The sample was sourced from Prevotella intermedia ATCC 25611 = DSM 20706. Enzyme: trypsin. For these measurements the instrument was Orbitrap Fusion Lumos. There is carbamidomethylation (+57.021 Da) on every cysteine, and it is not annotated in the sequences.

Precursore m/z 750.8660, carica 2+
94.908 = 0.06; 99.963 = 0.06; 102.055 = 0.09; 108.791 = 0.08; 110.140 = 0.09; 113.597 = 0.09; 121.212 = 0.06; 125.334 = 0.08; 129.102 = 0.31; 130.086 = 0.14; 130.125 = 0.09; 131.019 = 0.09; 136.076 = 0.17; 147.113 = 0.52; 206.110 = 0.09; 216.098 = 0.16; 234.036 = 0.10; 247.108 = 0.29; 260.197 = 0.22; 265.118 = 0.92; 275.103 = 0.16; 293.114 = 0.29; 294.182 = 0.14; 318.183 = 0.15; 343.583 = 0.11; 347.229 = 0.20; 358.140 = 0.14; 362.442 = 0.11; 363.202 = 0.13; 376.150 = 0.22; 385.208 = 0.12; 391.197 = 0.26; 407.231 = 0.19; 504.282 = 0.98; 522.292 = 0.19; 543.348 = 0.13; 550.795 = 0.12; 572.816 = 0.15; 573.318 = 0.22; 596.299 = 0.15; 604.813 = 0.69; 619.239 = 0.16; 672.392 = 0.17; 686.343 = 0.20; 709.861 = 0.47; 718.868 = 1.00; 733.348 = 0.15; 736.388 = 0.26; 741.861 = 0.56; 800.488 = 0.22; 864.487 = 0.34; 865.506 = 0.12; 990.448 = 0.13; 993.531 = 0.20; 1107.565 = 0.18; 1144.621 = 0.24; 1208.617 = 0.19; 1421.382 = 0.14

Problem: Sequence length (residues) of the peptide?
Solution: 12 amino acid residues.

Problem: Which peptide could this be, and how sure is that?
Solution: EYTNEKELM[+15.9949]SLK (99%)

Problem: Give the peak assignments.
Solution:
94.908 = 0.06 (?); 99.963 = 0.06 (?); 102.055 = 0.09 (a_1); 108.791 = 0.08 (?); 110.140 = 0.09 (?); 113.597 = 0.09 (?); 121.212 = 0.06 (?); 125.334 = 0.08 (?); 129.102 = 0.31 (y_1-H2O); 130.086 = 0.14 (y_1-NH3); 130.125 = 0.09 (?); 131.019 = 0.09 (?); 136.076 = 0.17 (imm(Y)); 147.113 = 0.52 (y_1); 206.110 = 0.09 (?); 216.098 = 0.16 (internal TN); 234.036 = 0.10 (?); 247.108 = 0.29 (?); 260.197 = 0.22 (y_2); 265.118 = 0.92 (a_2); 275.103 = 0.16 (b_2-H2O); 293.114 = 0.29 (b_2); 294.182 = 0.14 (?); 318.183 = 0.15 (?); 343.583 = 0.11 (?); 347.229 = 0.20 (y_3); 358.140 = 0.14 (?); 362.442 = 0.11 (?); 363.202 = 0.13 (?); 376.150 = 0.22 (b_3-H2O); 385.208 = 0.12 (?); 391.197 = 0.26 (?); 407.231 = 0.19 (?); 504.282 = 0.98 (?); 522.292 = 0.19 (?); 543.348 = 0.13 (y_5-CH4SO); 550.795 = 0.12 (?); 572.816 = 0.15 (y_10-CH4SO^2); 573.318 = 0.22 (?); 596.299 = 0.15 (y_10-NH3^2); 604.813 = 0.69 (y_10^2); 619.239 = 0.16 (b_5-H2O); 672.392 = 0.17 (y_6-CH4SO); 686.343 = 0.20 (y_11^2); 709.861 = 0.47 (?); 718.868 = 1.00 (precursor-CH4SO^2); 733.348 = 0.15 (?); 736.388 = 0.26 (y_6); 741.861 = 0.56 (precursor-H2O^2); 800.488 = 0.22 (y_7-CH4SO); 864.487 = 0.34 (y_7); 865.506 = 0.12 (?); 990.448 = 0.13 (b_8-NH3); 993.531 = 0.20 (y_8); 1107.565 = 0.18 (y_9); 1144.621 = 0.24 (y_10-CH4SO); 1208.617 = 0.19 (y_10); 1421.382 = 0.14 (?)

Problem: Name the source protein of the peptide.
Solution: BACON domain-containing protein (CTM59_04120, A0A2M8TMX7), residues 308 to 319 (other genes whose proteins hold it: 11).

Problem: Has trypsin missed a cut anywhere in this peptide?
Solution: The sequence shows 1: after K6.

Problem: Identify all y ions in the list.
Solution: y1, y2, y3, y6, y7, y8, y9, y10 and y11.

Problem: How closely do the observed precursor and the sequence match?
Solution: The calculated m/z is 750.8662, so the error is -0.2 ppm.